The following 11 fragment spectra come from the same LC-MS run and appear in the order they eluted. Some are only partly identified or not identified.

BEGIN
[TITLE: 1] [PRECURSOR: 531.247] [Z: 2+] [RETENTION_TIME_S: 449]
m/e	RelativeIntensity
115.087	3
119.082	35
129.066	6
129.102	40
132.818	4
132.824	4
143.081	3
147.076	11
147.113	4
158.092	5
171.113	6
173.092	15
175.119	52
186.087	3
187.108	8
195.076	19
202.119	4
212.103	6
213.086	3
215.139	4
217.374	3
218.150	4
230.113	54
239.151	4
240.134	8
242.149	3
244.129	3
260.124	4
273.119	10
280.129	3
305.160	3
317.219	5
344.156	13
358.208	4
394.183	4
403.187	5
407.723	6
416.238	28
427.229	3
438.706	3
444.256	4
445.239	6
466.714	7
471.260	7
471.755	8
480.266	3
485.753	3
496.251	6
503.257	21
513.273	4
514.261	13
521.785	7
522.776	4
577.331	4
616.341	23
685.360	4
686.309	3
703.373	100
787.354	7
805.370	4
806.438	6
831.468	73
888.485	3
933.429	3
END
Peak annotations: no assignments
Candidate: none found

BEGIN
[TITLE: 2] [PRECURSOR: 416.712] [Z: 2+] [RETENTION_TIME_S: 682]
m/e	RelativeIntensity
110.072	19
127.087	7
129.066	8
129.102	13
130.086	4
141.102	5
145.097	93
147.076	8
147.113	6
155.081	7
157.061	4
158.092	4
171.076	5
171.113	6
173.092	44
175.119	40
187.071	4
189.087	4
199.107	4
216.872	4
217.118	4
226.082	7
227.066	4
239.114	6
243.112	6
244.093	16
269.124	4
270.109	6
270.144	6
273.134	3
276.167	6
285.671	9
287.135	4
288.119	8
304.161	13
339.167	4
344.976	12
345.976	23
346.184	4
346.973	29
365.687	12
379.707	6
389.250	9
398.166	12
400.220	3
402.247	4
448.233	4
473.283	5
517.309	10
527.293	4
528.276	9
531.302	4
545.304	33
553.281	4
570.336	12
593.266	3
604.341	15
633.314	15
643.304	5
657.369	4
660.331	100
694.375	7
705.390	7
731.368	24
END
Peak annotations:
660.33  y5
145.10  a2
173.09  b2
175.12  y1
545.30  y4
731.37  y6
244.09  DQ internal
304.16  y2
398.17  b4-18
528.28  y4-17
288.12  b3
155.08  b2-18
270.11  b3-18
643.30  y5-17
527.29  y4-18
158.09  y1-17
287.14  y2-17
187.07  AD internal
400.22  y3-17
Candidate: TADQIER
Certainty: 85%
Bond coverage: 5 of 6
Residues whose order the peaks leave open: Q4-I5

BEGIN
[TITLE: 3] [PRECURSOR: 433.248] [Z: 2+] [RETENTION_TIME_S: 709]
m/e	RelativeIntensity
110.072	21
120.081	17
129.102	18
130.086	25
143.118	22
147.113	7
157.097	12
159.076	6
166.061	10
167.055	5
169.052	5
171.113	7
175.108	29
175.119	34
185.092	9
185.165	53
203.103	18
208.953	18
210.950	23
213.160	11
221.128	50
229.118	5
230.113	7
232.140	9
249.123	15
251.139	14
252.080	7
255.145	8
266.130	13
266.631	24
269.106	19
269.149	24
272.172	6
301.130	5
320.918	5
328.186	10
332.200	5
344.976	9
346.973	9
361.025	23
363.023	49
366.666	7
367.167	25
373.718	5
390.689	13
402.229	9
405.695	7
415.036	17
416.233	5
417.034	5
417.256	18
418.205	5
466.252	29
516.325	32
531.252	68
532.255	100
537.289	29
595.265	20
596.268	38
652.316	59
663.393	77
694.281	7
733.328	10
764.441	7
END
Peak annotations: no assignments
Candidate: unknown

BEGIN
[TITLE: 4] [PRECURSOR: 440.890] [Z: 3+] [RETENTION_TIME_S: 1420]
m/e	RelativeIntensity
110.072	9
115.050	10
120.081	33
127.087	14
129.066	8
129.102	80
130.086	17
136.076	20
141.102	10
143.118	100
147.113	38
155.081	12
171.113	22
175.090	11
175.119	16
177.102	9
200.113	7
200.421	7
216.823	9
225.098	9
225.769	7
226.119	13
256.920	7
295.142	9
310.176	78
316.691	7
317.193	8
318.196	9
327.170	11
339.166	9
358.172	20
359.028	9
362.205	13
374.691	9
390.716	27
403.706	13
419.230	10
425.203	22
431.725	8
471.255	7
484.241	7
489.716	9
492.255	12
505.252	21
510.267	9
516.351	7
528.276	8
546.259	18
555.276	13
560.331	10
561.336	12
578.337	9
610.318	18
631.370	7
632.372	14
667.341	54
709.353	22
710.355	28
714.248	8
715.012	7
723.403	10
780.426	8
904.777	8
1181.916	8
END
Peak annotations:
505.25  y4
546.26  y9^2+
175.12  y1
555.28  b5-18
374.69  y6^2+
489.72  y8^2+
Candidate: TKLDDDKGWSR
Certainty: 90%
Bond coverage: 5 of 10
Residues whose order the peaks leave open: T1-K2, D6-K7, G8-S10

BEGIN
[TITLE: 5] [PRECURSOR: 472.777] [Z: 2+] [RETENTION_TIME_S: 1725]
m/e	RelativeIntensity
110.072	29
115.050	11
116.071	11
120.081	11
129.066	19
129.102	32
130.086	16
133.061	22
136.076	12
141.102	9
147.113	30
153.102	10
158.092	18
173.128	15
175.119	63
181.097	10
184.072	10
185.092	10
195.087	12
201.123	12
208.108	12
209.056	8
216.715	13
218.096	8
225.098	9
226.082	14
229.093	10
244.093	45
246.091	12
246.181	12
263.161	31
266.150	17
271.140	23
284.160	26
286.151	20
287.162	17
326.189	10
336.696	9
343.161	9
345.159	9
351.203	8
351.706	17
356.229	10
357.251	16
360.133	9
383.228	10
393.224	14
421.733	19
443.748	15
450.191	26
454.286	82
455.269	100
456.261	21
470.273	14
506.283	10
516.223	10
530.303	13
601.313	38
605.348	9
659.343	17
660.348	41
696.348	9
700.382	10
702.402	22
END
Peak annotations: no assignments
Candidate: no reliable match

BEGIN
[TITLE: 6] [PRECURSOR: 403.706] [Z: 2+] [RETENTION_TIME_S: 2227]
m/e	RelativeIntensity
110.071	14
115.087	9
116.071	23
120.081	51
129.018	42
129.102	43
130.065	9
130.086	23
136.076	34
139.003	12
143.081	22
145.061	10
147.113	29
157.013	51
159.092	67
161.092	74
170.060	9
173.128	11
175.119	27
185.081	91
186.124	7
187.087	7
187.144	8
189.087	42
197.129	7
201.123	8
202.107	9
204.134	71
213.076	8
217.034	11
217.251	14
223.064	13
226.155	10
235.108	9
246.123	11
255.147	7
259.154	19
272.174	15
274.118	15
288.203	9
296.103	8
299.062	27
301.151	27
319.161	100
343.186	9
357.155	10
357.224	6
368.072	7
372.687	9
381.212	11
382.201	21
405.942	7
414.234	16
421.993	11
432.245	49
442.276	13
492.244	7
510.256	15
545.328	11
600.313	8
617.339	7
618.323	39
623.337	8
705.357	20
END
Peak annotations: no assignments
Candidate: not identified

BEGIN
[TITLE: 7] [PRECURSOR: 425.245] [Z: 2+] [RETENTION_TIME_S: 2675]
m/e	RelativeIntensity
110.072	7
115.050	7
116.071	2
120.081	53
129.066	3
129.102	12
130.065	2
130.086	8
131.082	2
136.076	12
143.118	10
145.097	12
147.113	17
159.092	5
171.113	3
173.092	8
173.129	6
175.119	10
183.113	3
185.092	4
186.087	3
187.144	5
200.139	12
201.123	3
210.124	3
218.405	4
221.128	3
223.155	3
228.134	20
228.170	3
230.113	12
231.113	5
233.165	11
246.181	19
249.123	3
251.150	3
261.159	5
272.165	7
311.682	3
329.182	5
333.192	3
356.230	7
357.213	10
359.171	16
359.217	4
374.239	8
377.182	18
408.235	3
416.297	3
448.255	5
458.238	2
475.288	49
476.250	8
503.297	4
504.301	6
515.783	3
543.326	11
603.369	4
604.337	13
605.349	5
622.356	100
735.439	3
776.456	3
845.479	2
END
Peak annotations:
622.36  y5
120.08  immonium F
475.29  y4
228.13  b3
246.18  y2
377.18  FTQ internal
147.11  y1
359.17  FTQ-18 internal
129.10  y1-18
230.11  TQ internal
200.14  a3
233.17  IF-28 internal
143.12  GI-28 internal
357.21  y3-17
130.09  y1-17
476.25  b5
374.24  y3
115.05  b2
356.23  y3-18
448.26  a5
329.18  TQV internal
231.11  FT-18 internal
261.16  IF internal
359.22  y6-18^2+
249.12  FT internal
735.44  y6
228.17  y2-18
221.13  FT-28 internal
171.11  GI internal
210.12  b3-18
311.68  y5^2+
458.24  b5-18
Candidate: GGIFTQVK
Certainty: 95%
Bond coverage: 6 of 7
Residues whose order the peaks leave open: none

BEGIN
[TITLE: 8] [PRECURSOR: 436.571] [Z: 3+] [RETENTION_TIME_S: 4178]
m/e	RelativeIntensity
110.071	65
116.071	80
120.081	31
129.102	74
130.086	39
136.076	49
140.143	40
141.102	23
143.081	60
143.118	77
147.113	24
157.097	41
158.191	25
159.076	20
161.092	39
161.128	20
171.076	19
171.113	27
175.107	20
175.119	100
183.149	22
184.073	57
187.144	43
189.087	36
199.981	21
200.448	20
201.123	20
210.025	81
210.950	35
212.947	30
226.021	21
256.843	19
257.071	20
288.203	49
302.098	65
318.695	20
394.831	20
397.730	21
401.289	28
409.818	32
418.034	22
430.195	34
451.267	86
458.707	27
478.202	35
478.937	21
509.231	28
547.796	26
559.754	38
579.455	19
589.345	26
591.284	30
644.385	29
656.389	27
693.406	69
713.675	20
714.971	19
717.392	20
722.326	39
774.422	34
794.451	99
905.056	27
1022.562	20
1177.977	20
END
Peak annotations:
175.12  y1
794.45  y5
451.27  y3
143.12  a2
693.41  y4
302.10  ADD internal
288.20  y2
136.08  immonium Y
171.11  b2
397.73  y5^2+
1022.56  y7
Candidate: VADDLTK(+114.04)YLR
Certainty: 98%
Bond coverage: 7 of 9
Residues whose order the peaks leave open: V1-A2, D4-L5

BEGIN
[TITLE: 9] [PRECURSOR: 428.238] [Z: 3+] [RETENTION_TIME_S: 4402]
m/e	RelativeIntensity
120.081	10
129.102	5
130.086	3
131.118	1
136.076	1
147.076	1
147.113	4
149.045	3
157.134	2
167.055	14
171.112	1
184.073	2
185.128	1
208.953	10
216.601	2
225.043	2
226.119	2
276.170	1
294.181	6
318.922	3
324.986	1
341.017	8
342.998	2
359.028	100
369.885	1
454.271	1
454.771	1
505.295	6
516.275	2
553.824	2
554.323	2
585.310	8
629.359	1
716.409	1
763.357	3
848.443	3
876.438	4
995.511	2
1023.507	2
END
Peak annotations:
120.08  immonium F
585.31  y9^2+
294.18  y2
505.30  y8^2+
129.10  y1-18
147.11  y1
876.44  b7
130.09  y1-17
848.44  a7
454.77  y7^2+
276.17  y2-18
Candidate: IC(+57.02)TRPFTIFK
Certainty: 98%
Bond coverage: 6 of 9
Residues whose order the peaks leave open: R4-T7

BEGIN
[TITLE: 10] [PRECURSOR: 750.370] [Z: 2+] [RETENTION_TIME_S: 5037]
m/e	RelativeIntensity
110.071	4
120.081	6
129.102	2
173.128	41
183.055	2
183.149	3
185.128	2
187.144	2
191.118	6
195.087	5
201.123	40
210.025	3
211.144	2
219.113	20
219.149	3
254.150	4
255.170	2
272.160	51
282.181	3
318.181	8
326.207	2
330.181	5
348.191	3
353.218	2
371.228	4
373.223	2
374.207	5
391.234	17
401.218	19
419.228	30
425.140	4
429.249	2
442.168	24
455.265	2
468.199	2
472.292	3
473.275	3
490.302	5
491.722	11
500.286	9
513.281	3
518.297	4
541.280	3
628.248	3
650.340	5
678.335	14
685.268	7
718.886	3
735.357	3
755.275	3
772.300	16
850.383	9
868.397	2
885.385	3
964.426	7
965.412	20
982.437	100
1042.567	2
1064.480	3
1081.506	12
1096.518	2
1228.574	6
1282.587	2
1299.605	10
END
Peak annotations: no assignments
Candidate: no reliable match

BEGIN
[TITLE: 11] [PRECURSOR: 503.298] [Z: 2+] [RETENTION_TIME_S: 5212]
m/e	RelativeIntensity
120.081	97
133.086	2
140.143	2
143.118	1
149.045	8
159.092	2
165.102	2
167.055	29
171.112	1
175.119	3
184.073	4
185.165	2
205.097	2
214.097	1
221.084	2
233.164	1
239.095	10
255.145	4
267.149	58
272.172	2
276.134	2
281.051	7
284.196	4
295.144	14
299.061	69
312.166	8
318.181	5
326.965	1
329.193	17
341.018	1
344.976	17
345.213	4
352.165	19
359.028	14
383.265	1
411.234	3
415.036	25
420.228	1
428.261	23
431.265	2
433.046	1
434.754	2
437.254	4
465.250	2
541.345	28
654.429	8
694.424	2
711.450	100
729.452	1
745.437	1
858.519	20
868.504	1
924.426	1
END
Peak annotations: no assignments
Candidate: unassigned

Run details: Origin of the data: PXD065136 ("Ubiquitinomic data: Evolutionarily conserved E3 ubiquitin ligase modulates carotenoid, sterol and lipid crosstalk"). The sample derives from Phaffia rhodozyma. Experimental condition: strain: CBS 6938; genotype: wild type; material: cells; time: 12 h culture; extract: K-ε-GG ubiquitin remnant peptide enrichment. Proteolysis: trypsin. The fragmentation method was HCD, and the measurements were made on Q Exactive HF-X.